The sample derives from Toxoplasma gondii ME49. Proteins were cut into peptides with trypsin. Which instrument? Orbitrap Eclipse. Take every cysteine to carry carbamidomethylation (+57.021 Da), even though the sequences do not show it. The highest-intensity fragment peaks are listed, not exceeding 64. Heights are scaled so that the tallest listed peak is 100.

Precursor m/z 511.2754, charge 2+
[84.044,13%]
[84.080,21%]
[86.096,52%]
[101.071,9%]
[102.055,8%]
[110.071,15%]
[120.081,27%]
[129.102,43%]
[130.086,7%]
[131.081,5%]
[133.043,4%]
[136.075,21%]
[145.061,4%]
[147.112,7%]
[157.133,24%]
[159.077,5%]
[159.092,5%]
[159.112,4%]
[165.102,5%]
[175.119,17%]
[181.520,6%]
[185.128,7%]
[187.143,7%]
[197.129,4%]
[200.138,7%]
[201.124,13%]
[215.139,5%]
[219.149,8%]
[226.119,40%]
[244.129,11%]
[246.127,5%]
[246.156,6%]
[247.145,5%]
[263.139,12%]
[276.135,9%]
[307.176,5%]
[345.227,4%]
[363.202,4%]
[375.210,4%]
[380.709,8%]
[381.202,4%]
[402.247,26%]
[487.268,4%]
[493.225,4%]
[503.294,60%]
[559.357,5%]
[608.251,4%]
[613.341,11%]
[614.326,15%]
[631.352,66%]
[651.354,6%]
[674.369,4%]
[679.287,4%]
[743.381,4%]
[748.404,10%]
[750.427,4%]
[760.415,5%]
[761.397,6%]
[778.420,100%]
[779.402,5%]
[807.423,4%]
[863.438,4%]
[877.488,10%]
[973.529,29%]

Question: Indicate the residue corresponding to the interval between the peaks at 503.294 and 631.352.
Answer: The residue matching the gap of 128.058 is glutamine (Q), residue mass 128.059.

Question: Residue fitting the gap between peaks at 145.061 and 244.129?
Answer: Difference 99.068, in line with valine (V) (residue mass 99.068).

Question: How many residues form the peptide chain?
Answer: It has 10 residues.

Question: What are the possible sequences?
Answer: GSVFQTGVAR (near certain, 99%)

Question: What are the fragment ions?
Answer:
* 175.119 = y1
* 246.156 = y2
* 345.227 = y3
* 402.247 = y4
* 503.294 = y5
* 631.352 = y6
* 778.420 = y7
* 877.488 = y8
* 145.061 = b2
* 244.129 = b3
* 613.341 = y6-H2O
* 614.326 = y6-NH3
* 307.176 = y6-H2O^2+
* 760.415 = y7-H2O
* 761.397 = y7-NH3
* 380.709 = y7-H2O^2+
* 381.202 = y7-NH3^2+
* 226.119 = b3-H2O
* 131.081 = internal-TG-CO
* 159.077 = internal-TG
* 219.149 = internal-VF-CO
* 247.145 = internal-VF
* 276.135 = internal-FQ
* 84.044 = Imm-Q-NH3
* 101.071 = Imm-Q
* 120.081 = Imm-F